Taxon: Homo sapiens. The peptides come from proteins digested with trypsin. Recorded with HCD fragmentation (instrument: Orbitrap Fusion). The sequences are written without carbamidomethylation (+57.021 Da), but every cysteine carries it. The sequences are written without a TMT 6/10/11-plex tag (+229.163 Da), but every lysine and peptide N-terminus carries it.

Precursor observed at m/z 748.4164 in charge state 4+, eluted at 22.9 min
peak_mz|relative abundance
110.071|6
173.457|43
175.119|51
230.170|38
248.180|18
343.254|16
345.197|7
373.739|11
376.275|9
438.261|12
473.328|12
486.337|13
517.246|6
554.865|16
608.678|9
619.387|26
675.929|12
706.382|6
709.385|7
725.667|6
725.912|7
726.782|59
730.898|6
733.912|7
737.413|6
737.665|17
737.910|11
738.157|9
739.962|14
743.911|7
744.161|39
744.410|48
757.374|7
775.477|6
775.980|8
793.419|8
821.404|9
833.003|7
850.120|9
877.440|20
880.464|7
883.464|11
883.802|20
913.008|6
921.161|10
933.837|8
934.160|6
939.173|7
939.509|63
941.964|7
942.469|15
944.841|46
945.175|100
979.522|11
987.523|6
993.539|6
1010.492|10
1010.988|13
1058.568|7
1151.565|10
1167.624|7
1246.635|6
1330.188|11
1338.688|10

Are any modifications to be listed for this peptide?
No.

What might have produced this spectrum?
LTGIKHELQANCYEEVKDR - 99%

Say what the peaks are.
| m/z | ion |
|---|---|
| 110.071 | imm H |
| 175.119 | y(1) |
| 230.170 | tag ion |
| 343.254 | b(1) |
| 373.739 | y(4)^2 |
| 438.261 | y(5)^2 |
| 473.328 | a(3) |
| 486.337 | b(5)^2 |
| 554.865 | b(6)^2 |
| 608.678 | b(12)^3 |
| 619.387 | b(7)^2 |
| 675.929 | b(8)^2 |
| 739.962 | b(9)^2 |
| 743.911 | parent-H2O^4 |
| 744.161 | parent-NH3^4 |
| 744.410 | parent-NH3^4 M+1 |
| 775.477 | b(10)^2 |
| 775.980 | b(10)^2 M+1 |
| 877.440 | y(12)^2 |
| 883.464 | y(18)^3 |
| 883.802 | y(18)^3 M+1 |
| 939.509 | b(18)^3 |
| 941.964 | y(13)^2 |
| 942.469 | y(13)^2 M+1 |
| 987.523 | y(6)-NH3 |
| 1010.492 | y(14)^2 |
| 1010.988 | y(14)^2 M+1 |
| 1058.568 | b(14)^2 |
| 1167.624 | y(7) |

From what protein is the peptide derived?
Cofilin-1 (CFL1, P23528), residues 128 to 146.

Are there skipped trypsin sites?
Yes, 2: after K5 and K17.